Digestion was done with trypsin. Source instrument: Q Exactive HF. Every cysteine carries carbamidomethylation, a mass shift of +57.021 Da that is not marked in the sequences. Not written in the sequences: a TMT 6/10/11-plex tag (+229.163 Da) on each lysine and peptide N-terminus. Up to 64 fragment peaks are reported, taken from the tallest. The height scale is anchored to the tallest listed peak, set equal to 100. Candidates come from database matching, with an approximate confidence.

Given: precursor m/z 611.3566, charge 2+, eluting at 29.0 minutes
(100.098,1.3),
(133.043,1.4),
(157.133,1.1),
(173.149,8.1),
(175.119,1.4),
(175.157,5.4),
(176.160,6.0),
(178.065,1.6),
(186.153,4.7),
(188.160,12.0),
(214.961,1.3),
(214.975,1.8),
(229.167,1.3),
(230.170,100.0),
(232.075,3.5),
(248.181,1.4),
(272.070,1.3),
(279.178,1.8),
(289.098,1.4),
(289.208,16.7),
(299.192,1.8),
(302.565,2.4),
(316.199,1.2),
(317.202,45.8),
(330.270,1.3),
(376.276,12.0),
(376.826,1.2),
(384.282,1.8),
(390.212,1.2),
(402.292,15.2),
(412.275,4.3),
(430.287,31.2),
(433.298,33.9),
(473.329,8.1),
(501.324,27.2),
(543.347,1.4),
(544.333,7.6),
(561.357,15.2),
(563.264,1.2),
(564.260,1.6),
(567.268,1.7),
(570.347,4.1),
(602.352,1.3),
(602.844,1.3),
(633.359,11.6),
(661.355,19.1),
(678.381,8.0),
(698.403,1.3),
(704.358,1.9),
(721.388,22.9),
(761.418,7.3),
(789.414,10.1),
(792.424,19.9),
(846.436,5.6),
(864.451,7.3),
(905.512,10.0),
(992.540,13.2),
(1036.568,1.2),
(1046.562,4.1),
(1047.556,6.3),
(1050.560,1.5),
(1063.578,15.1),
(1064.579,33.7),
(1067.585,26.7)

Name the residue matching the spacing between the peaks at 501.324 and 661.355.
Difference 160.031, in line with cysteine (C) with carbamidomethylation (residue mass 160.031).

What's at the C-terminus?
Lysine, written K.

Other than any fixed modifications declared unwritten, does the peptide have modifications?
Modifications to report: none.

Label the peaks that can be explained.
  376.276 y1
  433.298 y2
  561.357 y3
  721.388 y4
  792.424 y5
  905.512 y6
  317.202 b1
  430.287 b2
  501.324 b3
  661.355 b4
  789.414 b5
  846.436 b6
  543.347 y3-18
  544.333 y3-17
  704.358 y4-17
  412.275 b2-18
  289.208 a1
  402.292 a2
  473.329 a3
  633.359 a4
  761.418 a5
  602.352 prec-18^2+
  602.844 prec-17^2+
  232.075 internal-AC
  289.098 internal-CQ
  133.043 Imm-C(cam)
  230.170 intact tag

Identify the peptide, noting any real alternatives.
* SLACQGK	99%

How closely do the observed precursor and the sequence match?
The theoretical m/z is 611.3549, which gives an error of +2.7 ppm.